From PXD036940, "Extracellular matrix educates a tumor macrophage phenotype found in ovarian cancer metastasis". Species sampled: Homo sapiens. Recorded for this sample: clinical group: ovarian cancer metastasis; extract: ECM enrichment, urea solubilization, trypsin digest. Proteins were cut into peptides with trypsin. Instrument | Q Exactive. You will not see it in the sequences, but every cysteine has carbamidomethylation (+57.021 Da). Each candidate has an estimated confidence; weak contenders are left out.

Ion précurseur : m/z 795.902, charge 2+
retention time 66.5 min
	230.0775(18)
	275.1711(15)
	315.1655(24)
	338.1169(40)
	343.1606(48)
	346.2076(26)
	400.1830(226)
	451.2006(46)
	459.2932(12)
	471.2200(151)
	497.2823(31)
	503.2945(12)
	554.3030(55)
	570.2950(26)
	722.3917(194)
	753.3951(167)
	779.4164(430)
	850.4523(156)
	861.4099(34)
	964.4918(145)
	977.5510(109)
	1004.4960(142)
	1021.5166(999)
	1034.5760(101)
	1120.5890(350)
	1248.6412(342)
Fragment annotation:
mz,ion
497.28,y5
554.30,y6
722.39,y8
779.42,y9
850.45,y10
964.49,y11
1021.52,y12
1120.59,y13
1248.64,y15
230.08,b2
343.16,b3
400.18,b4
471.22,b5
570.30,b6
1004.50,y12-NH3
315.17,a3
Sequences that fit:
#1 [Carbamyl]-GEIGAVGNAGPAGPAGPR, probability 90%
Elemental formula: C66H107N23O23 | Monoisotopic mass: 1589.7910 Da | Explained intensity: 86% | Cleavages seen: 11 of 17 | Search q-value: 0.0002 | From protein: Collagen alpha-2(I) chain (COL1A2, P08123)